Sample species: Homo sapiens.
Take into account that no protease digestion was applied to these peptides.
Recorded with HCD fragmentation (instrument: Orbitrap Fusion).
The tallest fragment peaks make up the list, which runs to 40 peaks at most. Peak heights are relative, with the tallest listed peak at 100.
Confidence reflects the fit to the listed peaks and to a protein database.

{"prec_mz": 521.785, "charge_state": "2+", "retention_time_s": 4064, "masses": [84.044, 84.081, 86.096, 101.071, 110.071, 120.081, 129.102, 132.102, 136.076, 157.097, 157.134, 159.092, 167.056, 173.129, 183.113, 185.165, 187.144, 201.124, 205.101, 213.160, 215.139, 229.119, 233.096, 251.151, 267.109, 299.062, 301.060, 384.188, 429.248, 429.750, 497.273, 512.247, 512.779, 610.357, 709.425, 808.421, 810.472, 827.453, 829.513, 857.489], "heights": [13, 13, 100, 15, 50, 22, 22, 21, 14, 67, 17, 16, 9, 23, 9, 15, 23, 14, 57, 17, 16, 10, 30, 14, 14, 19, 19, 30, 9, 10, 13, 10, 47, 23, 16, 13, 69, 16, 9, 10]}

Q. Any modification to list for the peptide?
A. No.

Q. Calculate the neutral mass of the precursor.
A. 1041.555 Da, i.e. (m/z − 1.00728) × 2.

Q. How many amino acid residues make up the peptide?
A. The peptide has 9 residues.

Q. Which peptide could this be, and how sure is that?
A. TMTVLLHEV
Assignment confidence: very strong, 99%

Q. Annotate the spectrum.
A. {"384.188": "y3", "497.273": "y4", "610.357": "y5", "709.425": "y6", "810.472": "y7", "233.096": "b2", "229.119": "y2-H2O", "205.101": "a2", "512.779": "prec-H2O++", "173.129": "int TV-CO", "183.113": "int TV-H2O", "185.165": "int VL-CO", "201.124": "int TV", "213.160": "int VL", "251.151": "int LH", "267.109": "int HE", "84.044": "immonium E-H2O", "86.096": "immonium L/I", "110.071": "immonium H"}

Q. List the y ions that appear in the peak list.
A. y3, y4, y5, y6 and y7.

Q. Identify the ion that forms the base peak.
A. Ion immonium L/I is the peak at m/z 86.096: the immonium ion of leucine or isoleucine.